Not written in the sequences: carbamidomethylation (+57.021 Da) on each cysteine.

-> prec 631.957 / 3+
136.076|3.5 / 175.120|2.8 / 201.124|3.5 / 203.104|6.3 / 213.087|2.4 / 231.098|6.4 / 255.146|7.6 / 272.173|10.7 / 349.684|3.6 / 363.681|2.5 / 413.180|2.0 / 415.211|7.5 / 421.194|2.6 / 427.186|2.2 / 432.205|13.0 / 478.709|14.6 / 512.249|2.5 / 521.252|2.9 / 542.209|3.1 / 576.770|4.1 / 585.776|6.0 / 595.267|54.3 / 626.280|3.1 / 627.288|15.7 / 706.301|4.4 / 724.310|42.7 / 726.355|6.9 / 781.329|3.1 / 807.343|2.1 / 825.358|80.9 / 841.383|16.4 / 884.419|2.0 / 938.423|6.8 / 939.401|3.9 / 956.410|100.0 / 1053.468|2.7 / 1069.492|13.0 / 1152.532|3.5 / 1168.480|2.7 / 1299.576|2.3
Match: SGNRPDVDDITEYCPR (99%)
PTMs: only the fixed ones
Elemental formula: C77H120N24O30S
Theoretical neutral mass: 1892.8323 Da
Intensity explained: 94%
Bond coverage: 11 of 15
Taxon: Homo sapiens
Precursor neutral mass: 1892.849 Da
Ions assigned:
  175.120 y(1)
  272.173 y(2)
  432.205 y(3)
  595.267 y(4)
  724.310 y(5)
  825.358 y(6)
  413.180 y(6)(2+)
  1053.468 y(8)
  415.211 b(4)
  627.288 b(6)
  726.355 b(7)
  363.681 b(7)(2+)
  841.383 b(8)
  421.194 b(8)(2+)
  956.410 b(9)
  478.709 b(9)(2+)
  1069.492 b(10)
  585.776 b(11)(2+)
  1299.576 b(12)
  255.146 y(2)-17
  706.301 y(5)-18
  807.343 y(6)-18
  1152.532 b(11)-18
  576.770 b(11)-18(2+)
  626.280 precursor-17(3+)
  203.104 internal TE-28
  213.087 internal PD
  231.098 internal TE
  427.186 internal PDVD
  542.209 internal PDVDD
  136.076 imm Y

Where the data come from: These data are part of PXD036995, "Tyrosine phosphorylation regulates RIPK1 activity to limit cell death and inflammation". This sample is of Homo sapiens origin. Conditions of this sample: strain: HEK293T; material: cells; genotype: overexpression of Flag-tagged human RIPK1; treatment: anti-Flag pull-down of Flag-RIPK1; extract: anti-Flag immunoprecipitate, in-gel tryptic digest. Enzymatic digestion was performed using trypsin. Recorded with HCD fragmentation (instrument: Orbitrap Fusion).